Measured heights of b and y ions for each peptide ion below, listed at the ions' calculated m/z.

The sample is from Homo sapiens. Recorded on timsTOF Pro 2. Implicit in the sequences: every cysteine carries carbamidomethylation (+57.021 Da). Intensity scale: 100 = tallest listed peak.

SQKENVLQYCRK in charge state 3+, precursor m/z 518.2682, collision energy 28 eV
463.245;42 [y3]
587.278;83 [b5]
626.308;51 [y4]
669.353;100 [y10^2]
686.347;42 [b6]
754.366;23 [y5]
799.431;33 [b7]
867.451;36 [y6]
1080.562;36 [y8]
1209.604;45 [y9]

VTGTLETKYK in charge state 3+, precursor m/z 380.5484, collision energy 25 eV
310.176;40 [y2]
359.193;50 [b4]
438.271;42 [y3]
470.261;41 [y8^2]
472.277;62 [b5]
520.785;32 [y9^2]
539.319;100 [y4]
601.319;37 [b6]
668.361;100 [y5]
781.445;54 [y6]
830.462;27 [b8]
882.493;13 [y7]
939.515;39 [y8]

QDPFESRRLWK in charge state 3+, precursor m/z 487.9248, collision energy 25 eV
244.093;11 [b2]
423.259;73 [y6^2]
446.276;73 [y3]
487.780;76 [y7^2]
508.749;92 [b8^2]
561.314;44 [y8^2]
602.377;53 [y4]
609.841;100 [y9^2]
658.331;60 [b10^2]
667.354;63 [y10^2]

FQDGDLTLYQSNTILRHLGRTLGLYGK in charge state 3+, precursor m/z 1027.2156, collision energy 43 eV
276.134;55 [b2]
391.161;27 [b3]
448.183;62 [b4]
563.210;63 [b5]
676.294;49 [b6]
742.446;49 [y13^2]
777.341;71 [b7]
798.988;99 [y14^2]
890.425;79 [b8]
907.536;43 [y8]
933.473;72 [b16^2]
950.050;82 [y17^2]
1002.003;53 [b17^2]
1014.079;80 [y18^2]
1053.489;29 [b9]
1058.545;100 [b18^2]
1095.611;45 [y19^2]
1152.153;76 [y20^2]
1202.677;90 [y21^2]
1259.219;49 [y22^2]
1316.732;43 [y23^2]
1345.243;47 [y24^2]
1357.225;39 [b24^2]
1402.756;91 [y25^2]

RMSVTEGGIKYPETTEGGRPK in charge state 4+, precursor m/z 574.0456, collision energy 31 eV
244.166;51 [y2]
288.152;38 [b5^2]
352.673;50 [b6^2]
372.704;40 [y7^2]
375.181;35 [b3]
381.184;53 [b7^2]
423.227;20 [y8^2]
457.288;12 [y4]
466.237;41 [b9^2]
474.249;59 [b4]
514.310;47 [y5]
530.284;17 [b10^2]
536.275;53 [y10^2]
575.297;39 [b5]
611.816;55 [b11^2]
643.352;54 [y6]
704.340;32 [b6]
724.864;49 [b13^2]
744.400;26 [y7]
761.361;27 [b7]
775.388;44 [b14^2]
795.418;24 [y15^2]
818.383;8 [b8]
825.911;46 [b15^2]
845.448;45 [y8]
859.939;60 [y16^2]
931.467;100 [b9]
974.490;22 [y9]
1059.562;41 [b10]
1071.543;24 [y10]
1222.625;21 [b11]
1234.606;19 [y11]